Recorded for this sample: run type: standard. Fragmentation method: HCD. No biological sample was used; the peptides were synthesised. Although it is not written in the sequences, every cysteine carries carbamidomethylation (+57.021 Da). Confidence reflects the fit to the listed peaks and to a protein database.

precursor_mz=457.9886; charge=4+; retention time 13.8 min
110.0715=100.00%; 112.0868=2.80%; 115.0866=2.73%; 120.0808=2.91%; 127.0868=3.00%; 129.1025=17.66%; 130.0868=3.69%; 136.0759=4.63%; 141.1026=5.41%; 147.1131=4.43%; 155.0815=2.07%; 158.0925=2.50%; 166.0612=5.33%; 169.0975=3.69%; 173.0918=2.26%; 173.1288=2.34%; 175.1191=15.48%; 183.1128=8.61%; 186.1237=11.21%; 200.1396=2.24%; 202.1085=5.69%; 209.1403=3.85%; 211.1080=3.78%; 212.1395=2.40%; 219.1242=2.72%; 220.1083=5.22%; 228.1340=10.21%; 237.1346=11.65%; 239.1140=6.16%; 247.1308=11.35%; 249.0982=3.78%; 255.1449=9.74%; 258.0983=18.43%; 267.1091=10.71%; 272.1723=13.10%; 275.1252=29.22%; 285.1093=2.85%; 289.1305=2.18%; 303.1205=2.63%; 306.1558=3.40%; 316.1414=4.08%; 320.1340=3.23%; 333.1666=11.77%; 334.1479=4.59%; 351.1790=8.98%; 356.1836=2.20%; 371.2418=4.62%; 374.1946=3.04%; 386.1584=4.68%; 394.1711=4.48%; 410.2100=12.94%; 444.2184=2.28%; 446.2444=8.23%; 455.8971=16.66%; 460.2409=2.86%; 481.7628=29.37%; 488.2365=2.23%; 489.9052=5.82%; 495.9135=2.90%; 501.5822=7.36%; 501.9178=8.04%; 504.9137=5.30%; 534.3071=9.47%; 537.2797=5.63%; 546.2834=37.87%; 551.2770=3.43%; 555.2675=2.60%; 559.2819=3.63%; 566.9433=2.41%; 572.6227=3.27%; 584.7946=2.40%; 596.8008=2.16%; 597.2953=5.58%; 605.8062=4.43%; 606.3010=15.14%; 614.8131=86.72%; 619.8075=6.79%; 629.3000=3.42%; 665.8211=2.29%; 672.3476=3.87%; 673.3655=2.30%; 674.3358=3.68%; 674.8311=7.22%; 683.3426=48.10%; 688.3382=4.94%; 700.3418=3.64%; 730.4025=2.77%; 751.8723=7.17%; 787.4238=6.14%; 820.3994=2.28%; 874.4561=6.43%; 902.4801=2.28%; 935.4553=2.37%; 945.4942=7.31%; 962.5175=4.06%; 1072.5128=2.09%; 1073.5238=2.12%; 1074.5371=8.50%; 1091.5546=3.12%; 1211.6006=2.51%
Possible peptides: {"INVHHHEASGGRYVPR": "confident"}
Elemental formula: C79H121N29O22
Calculated mass: 1827.9241 Da
Error: +0.7 ppm
Matched intensity: 74%
Bond coverage: 12 of 15
Peak annotations: 110.0715 (H immonium), 112.0868 (R-NH3 immonium), 136.0759 (Y immonium), 158.0925 (y1-NH3), 175.1191 (y1), 186.1237 (y3^2), 200.1396 (a2), 209.1403 (int. VH-CO), 211.1080 (b2-NH3), 228.1340 (b2), 237.1346 (int. VH), 239.1140 (int. HE-CO), 247.1308 (int. HH-CO), 249.0982 (int. HE-H2O), 255.1449 (y2-NH3), 267.1091 (int. HE), 272.1723 (y2), 275.1252 (int. HH), 351.1790 (int. NVH), 371.2418 (y3), 374.1946 (int. VHH), 410.2100 (y11^3), 446.2444 (y8^2), 455.8971 (y12^3), 481.7628 (y9^2), 488.2365 (int. NVHH), 501.5822 (y13^3), 501.9178 (y13^3 13C), 534.3071 (y4), 537.2797 (y10-H2O^2), 546.2834 (y10^2), 572.6227 (y15^3), 605.8062 (y11-H2O^2), 606.3010 (y11-NH3^2), 614.8131 (y11^2), 674.3358 (y12-H2O^2), 674.8311 (y12-NH3^2), 683.3426 (y12^2), 730.4025 (y6-NH3), 751.8723 (y13^2), 787.4238 (y7-NH3), 874.4561 (y8-NH3), 945.4942 (y9-NH3), 962.5175 (y9), 1074.5371 (y10-NH3), 1091.5546 (y10), 1211.6006 (y11-NH3)